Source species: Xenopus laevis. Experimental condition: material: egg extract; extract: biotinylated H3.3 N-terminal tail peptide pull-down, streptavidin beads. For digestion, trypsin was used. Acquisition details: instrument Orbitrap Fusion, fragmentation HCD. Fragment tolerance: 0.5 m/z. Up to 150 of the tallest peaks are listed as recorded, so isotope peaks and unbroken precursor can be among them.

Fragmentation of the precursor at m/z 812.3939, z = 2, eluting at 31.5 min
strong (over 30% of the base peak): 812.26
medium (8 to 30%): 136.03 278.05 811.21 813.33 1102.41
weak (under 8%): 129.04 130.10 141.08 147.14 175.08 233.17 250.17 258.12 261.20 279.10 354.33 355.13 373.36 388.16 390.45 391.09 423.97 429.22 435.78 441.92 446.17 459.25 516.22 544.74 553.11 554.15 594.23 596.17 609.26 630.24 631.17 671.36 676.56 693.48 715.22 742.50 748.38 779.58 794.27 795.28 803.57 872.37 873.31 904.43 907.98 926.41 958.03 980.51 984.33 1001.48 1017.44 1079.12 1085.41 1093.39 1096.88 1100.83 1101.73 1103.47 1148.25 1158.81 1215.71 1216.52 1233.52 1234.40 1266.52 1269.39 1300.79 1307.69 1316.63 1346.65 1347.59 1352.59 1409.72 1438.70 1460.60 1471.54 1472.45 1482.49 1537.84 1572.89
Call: YNLMTEQNNGAIQK, confident
Calculated mass: 1622.7723 Da
Mass error: +0.6 ppm
Matched intensity: 25%
Backbone bonds with an ion: 10 of 13
From protein: Serine/threonine-protein kinase PRP4 homolog (prp4k.L, A0A974HG66)
Residues: 595-608
Residues whose order the peaks leave open: Y1-N2, Q7-N8, I12-Q13
Assignments:
- 129.04: y(1)-18
- 147.14: y(1)
- 258.12: y(2)-17
- 278.05: b(2)
- 388.16: y(3)
- 391.09: b(3)
- 459.25: y(4)
- 516.22: y(5)
- 630.24: y(6)
- 803.57: p-18^2
- 872.37: y(8)
- 984.33: y(9)-17
- 1001.48: y(9)
- 1085.41: y(10)-17
- 1102.41: y(10)
- 1103.47: y(10) isotope
- 1216.52: y(11)-17
- 1233.52: y(11)
- 1346.65: y(12)